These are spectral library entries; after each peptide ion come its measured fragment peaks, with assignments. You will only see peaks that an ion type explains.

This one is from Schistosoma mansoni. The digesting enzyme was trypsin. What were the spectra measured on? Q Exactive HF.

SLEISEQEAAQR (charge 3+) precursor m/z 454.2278
-----
- 101.071(17) "immonium Q"
- 102.055(28) "immonium E"
- 173.128(100) "a2"
- 175.119(32) "y1"
- 189.087(6) "SE-CO internal"
- 199.071(8) "SE-H2O internal"
- 201.123(45) "b2"
- 215.138(20) "LE-CO internal"
- 217.082(8) "SE internal"
- 225.123(6) "LE-H2O internal"
- 240.098(7) "EQ-H2O internal"
- 243.133(8) "LE internal"
- 258.108(8) "EQ internal"
- 286.150(12) "y2-NH3"
- 303.177(20) "y2"
- 312.154(18) "b3-H2O"
- 330.165(35) "b3"
- 345.140(6) "SEQ internal"
- 357.188(5) "y3-NH3"
- 374.214(52) "y3"
- 428.225(6) "y4-NH3"
- 445.251(88) "y4"
- 556.283(10) "y5-H2O"
- 574.293(60) "y5"
- 685.325(20) "y6-NH3"
- 702.356(19) "y6"
- 918.426(26) "y8"
-----
Estimated probability: 99%

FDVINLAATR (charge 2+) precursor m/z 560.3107
-----
- 120.078(38) "immonium F"
- 175.118(17) "y1"
- 185.164(7) "VI-CO internal"
- 200.139(4) "IN-CO internal"
- 213.159(3) "VI internal"
- 228.133(4) "IN internal"
- 235.107(13) "a2"
- 263.102(44) "b2"
- 347.203(8) "y3"
- 362.169(20) "b3"
- 370.210(3) "NLAA internal"
- 418.240(23) "y4"
- 531.324(14) "y5"
- 628.342(9) "y6-NH3"
- 645.366(100) "y6"
- 758.449(95) "y7"
- 857.517(41) "y8"
- 972.543(25) "y9"
-----
Estimated probability: 99%

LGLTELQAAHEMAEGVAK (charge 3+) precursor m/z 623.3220
-----
- 129.100(78) "y1-H2O"
- 130.086(52) "y1-NH3"
- 143.118(43) "a2"
- 147.112(68) "y1"
- 171.112(54) "b2"
- 200.139(31) "y2-H2O"
- 201.123(37) "y2-NH3"
- 203.102(24) "TE-CO internal"
- 218.149(75) "y2"
- 231.097(72) "TE internal"
- 272.160(56) "GLT internal"
- 374.238(34) "y4"
- 574.321(21) "y6"
- 677.839(22) "y13++"
- 705.360(26) "y7"
- 834.401(45) "y8"
- 971.460(75) "y9"
- 1042.494(83) "y10"
- 1113.531(100) "y11"
-----
Estimated probability: 99%

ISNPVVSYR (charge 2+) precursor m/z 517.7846
-----
- 72.081(8) "immonium V"
- 86.097(86) "immonium L/I"
- 87.056(22) "immonium N"
- 136.076(14) "immonium Y"
- 169.133(8) "PV-CO internal"
- 173.128(8) "a2"
- 175.118(16) "y1"
- 197.128(9) "PV internal"
- 201.123(5) "b2"
- 296.196(3) "PVV internal"
- 321.155(3) "y2-NH3"
- 425.213(16) "y3"
- 524.282(33) "y4"
- 623.350(19) "y5"
- 703.379(2) "y6-NH3"
- 720.401(100) "y6"
- 834.446(24) "y7"
- 921.479(26) "y8"
-----
Estimated probability: 99%